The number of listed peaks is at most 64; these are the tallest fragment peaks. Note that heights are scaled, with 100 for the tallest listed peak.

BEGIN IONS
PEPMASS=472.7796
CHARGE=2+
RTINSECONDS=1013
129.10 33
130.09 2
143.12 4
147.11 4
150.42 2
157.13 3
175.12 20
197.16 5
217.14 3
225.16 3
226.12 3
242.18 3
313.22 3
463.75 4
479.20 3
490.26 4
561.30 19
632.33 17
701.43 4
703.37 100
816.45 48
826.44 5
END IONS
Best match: KLAAASLDR
Confidence in the match: almost certain
Could also be: -
Elemental formula: C40H73N13O13
Calculated mass: 943.5451 Da
Precursor mass error: -0.5 ppm
Backbone bonds with an ion: 6 of 8
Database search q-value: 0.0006
Peak assignments:
* 175.12 = y1
* 225.16 = b2-NH3
* 242.18 = b2
* 313.22 = b3
* 490.26 = y4
* 561.30 = y5
* 632.33 = y6
* 703.37 = y7
* 816.45 = y8

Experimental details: Species sampled: Spironucleus salmonicida. The sample: extract: native anti-HA co-immunoprecipitation eluate. The peptides result from digestion with trypsin. Spectra were acquired on Orbitrap Fusion Lumos.